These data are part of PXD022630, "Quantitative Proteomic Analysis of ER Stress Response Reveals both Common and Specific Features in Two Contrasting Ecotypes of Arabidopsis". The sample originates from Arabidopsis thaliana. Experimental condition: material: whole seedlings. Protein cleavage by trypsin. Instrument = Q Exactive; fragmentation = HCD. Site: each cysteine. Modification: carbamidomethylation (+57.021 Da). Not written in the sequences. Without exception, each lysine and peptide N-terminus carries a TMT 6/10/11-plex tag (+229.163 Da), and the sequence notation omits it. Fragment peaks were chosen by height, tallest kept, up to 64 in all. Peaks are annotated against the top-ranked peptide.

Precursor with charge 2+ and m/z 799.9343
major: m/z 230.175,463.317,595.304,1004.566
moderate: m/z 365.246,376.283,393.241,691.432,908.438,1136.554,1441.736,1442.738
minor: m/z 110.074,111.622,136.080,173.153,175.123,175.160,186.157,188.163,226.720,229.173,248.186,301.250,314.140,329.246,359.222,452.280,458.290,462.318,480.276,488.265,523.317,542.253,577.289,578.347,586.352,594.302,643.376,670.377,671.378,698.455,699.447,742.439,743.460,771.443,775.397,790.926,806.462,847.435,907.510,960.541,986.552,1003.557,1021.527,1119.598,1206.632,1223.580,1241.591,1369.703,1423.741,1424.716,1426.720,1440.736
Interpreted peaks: 376.283 [y1 +K], 463.317 [y2 +S], 578.347 [y3 +D], 691.432 [y4 +L], 806.462 [y5 +D], 907.510 [y6 +T], 1004.566 [y7 +P], 1119.598 [y8 +D], 1206.632 [y9 +S], 393.241 [b1 +Y], 480.276 [b2 +S], 595.304 [b3 +D], 908.438 [b6 +PTD], 1021.527 [b7 +L], 1136.554 [b8 +D], 1223.580 [b9 +S], 986.552 [y7-H2O], 577.289 [b3-H2O], 775.397 [b5-H2O], 365.246 [a1], 452.280 [a2], 790.926 [p-H2O++], 314.140 [int(DPT)], 542.253 [int(PTDLD)], 136.080 [imm(Y)], 230.175 [cleaved tag]
Best hit: YSDPTDLDSK, 0.99
PTMs: only the fixed ones | Chemical formula: C64[13C]8H113N13[15N]2O25 | Intensity explained: 76% | Backbone bonds with an ion: 9 of 9 | Neutral mass: 1597.854 Da | Residues whose order the peaks leave open: none